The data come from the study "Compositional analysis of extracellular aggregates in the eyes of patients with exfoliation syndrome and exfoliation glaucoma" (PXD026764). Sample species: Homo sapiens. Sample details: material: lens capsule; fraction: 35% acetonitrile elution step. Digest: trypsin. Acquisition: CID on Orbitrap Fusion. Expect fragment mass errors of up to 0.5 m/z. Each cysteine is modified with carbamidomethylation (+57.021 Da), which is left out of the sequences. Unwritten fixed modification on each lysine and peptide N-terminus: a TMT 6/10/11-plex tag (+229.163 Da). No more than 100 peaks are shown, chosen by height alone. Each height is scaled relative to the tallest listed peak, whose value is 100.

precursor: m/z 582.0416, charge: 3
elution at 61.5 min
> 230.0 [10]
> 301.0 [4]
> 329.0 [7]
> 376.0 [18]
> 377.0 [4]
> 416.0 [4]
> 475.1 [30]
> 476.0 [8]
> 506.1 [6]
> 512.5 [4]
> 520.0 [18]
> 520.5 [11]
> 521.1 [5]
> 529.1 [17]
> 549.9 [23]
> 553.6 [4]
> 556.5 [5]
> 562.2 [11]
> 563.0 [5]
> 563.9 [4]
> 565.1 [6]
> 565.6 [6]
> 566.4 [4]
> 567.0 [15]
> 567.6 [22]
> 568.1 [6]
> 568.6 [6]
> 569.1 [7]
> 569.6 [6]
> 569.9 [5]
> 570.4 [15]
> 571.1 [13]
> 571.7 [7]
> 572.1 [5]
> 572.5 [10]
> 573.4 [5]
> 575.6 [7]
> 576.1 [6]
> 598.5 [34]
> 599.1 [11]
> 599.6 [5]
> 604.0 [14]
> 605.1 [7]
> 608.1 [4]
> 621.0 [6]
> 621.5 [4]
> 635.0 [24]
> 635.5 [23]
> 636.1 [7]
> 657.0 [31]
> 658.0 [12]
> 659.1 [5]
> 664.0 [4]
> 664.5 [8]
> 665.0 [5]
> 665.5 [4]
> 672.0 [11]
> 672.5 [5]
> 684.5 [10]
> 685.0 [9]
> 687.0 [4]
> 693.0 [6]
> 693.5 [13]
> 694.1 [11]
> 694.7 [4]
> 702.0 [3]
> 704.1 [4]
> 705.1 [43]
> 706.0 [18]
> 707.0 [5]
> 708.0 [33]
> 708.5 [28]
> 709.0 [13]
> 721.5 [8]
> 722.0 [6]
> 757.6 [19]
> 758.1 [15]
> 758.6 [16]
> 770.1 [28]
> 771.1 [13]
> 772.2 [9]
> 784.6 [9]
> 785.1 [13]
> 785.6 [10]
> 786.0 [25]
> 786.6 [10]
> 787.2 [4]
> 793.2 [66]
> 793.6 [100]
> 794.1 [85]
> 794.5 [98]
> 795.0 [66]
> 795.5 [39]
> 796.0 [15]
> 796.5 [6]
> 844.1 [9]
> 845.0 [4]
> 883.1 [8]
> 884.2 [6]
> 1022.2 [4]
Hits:
1. VSLQLLRTEVK, probability 0.99
Modifications: only the fixed ones
Formula: C73[13C]8H144N18[15N]2O21
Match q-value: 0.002
Residues the ladder does not order: L6-R7
Peak assignments:
m/z 301.0: a1
m/z 329.0: b1
m/z 376.0: y1
m/z 377.0: y1 M+1
m/z 416.0: b2
m/z 475.1: y2
m/z 476.0: y2 M+1
m/z 520.0: b7(2+)
m/z 529.1: b3
m/z 571.1: b8(2+)
m/z 604.0: y3
m/z 605.1: y3 M+1
m/z 608.1: y8(2+)
m/z 635.0: b9(2+)
m/z 657.0: b4
m/z 658.0: b4 M+1
m/z 684.5: b10(2+)
m/z 705.1: y4
m/z 706.0: y4 M+1
m/z 708.0: y10(2+)
m/z 770.1: b5
m/z 771.1: b5 M+1